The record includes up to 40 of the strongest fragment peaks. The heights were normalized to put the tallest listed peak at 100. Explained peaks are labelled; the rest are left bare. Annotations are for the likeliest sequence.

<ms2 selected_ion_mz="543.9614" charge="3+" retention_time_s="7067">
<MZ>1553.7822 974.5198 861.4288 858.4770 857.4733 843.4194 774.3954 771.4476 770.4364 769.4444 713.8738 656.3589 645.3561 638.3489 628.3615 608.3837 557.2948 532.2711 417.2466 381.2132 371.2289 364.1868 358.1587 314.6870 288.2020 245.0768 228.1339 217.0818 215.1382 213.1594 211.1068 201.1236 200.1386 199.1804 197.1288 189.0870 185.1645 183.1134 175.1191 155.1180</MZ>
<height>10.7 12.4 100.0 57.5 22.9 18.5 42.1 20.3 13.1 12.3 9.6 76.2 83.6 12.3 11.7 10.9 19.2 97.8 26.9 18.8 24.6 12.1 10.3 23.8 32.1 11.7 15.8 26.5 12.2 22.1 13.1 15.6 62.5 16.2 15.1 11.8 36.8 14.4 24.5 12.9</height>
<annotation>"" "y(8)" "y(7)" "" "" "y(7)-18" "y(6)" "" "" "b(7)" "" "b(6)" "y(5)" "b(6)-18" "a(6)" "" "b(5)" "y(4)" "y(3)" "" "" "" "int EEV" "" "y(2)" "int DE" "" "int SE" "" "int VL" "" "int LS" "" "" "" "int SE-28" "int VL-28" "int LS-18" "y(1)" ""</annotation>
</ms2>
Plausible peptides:
* LGKEEVLSELDELR | confident
Modified residues: none; Explained intensity: 66%; Bonds covered: 9 of 13; Source protein: Acetyl-coenzyme A carboxylase carboxyl transferase subunit alpha (accA, O67260); Species: Aquifex aeolicus; Measured neutral mass: 1628.862 Da; Order not fixed by the main ion series: L1-E5

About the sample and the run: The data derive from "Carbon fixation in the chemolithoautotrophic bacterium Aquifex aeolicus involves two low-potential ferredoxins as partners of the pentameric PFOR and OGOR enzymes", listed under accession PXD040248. The sample was obtained from Aquifex aeolicus. Sample details: strain: VF5; material: cells; medium: SME mineral medium with H2/CO2 and thiosulfate; time: late exponential phase; extract: soluble fraction. Peptides were produced with trypsin as the protease. MS2 spectra: HCD, acquired on Q Exactive.